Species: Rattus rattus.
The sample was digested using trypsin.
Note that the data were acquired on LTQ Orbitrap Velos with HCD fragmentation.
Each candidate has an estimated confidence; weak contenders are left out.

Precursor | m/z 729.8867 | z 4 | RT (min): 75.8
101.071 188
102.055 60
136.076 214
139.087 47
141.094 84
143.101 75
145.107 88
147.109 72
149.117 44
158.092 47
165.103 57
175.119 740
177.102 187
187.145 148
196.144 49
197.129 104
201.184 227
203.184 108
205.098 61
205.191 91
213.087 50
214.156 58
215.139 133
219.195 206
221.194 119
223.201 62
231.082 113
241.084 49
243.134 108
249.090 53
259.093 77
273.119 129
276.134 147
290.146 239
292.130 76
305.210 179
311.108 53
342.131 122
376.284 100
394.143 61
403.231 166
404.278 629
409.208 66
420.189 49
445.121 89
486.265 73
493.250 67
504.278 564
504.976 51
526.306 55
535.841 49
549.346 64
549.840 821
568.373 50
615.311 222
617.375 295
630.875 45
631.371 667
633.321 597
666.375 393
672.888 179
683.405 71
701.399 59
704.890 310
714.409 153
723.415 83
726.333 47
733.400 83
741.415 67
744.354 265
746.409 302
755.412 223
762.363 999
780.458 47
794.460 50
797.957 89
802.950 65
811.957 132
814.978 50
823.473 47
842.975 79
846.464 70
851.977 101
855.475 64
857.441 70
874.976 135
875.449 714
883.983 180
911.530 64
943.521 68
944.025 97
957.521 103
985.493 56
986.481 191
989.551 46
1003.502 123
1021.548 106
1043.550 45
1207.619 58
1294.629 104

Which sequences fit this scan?
(itraq8)-VFDK(itraq8)YM(ox)TISGFQIEETIDR
Chance of being right: 99%
Close rivals: n/a

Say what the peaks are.
y1 175.119 | y2 290.146 | y3 403.231 | y4 504.278 | y5 633.321 | y6 762.363 | y7 875.449 | y8 1003.502 | y11 1294.629 | b1 404.278 | b3 666.375 | b4++ 549.840 | b5++ 631.371 | b6++ 704.890 | b7++ 755.412 | b8++ 811.957 | b9++ 855.475 | b10++ 883.983 | b11++ 957.521 | b12++ 1021.548 | y1-NH3 158.092 | y2-NH3 273.119 | y4-H2O 486.265 | y5-H2O 615.311 | y6-H2O 744.354 | y7-H2O 857.441 | y8-H2O 985.493 | y8-NH3 986.481 | y8-H2O++ 493.250 | b7-H2O++ 746.409 | b8-H2O++ 802.950 | b9-H2O++ 846.464 | b10-H2O++ 874.976 | a1 376.284 | GF-CO internal 177.102 | TI-CO internal 187.145 | TI-H2O internal 197.129 | GF internal 205.098 | TI internal 215.139 | M(ox)T-H2O internal 231.082 | EE-H2O internal 241.084 | IE internal 243.134 | M(ox)T internal 249.090 | EE internal 259.093 | FQ internal 276.134 | SGF internal 292.130 | YM(ox) internal 311.108 | SGFQ internal 420.189 | immonium Q 101.071 | immonium E 102.055 | immonium Y 136.076 | cleaved tag 305.210

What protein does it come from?
Annexin A5 (Anxa5, P14668, Rattus norvegicus), residues 207 to 225.

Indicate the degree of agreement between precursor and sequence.
The theoretical value, m/z 729.8873, yields a relative error of -0.8 ppm.

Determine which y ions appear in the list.
y1, y2, y3, y4, y5, y6, y7, y8 and y11.